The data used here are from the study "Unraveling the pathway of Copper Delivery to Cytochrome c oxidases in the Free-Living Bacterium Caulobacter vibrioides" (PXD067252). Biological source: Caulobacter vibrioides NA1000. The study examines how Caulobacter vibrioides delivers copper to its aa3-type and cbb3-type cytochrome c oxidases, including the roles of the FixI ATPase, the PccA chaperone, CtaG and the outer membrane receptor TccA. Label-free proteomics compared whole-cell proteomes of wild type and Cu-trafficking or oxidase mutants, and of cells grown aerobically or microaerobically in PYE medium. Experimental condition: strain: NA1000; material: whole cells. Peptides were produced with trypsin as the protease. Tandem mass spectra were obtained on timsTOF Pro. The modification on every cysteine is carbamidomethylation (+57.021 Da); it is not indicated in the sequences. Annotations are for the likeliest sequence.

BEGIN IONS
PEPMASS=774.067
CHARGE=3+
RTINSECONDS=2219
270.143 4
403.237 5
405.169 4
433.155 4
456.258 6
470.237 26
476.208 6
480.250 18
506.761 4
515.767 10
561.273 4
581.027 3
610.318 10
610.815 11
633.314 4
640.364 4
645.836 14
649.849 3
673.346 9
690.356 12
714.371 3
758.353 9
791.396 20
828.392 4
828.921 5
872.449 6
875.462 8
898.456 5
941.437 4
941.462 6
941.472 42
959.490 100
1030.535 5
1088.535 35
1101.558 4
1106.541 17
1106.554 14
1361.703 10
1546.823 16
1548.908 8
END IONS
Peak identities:
- 270.14: PAT internal
- 403.24: FLAA internal
- 433.16: ESTD internal
- 456.26: b4
- 480.25: b9^2
- 506.76: y12-H2O^2
- 515.77: y12^2
- 610.32: b11^2
- 610.82: b11^2 iso1
- 645.84: b12^2
- 690.36: y8
- 791.40: y9
- 872.45: b8
- 941.47: b9-H2O
- 959.49: b9
- 1030.54: y12
- 1088.54: b10-H2O
- 1101.56: y13
- 1106.55: b10
- 1361.70: b13
Proposed peptide: RAVESTDLSFLAAPATGGSVGASR
Est. probability: 90%
Molecular formula: C98H162N30O35 | Monoisotopic mass: 2319.1819 Da | Intensity explained: 69% | Cleavages seen: 9 of 23 | Protein: S-adenosylmethionine-dependent methyltransferase (CCNA_03449, A0A0H3CDB0) | Protein positions: 417-440 | Species: Caulobacter vibrioides | Observed mass: 2319.179 Da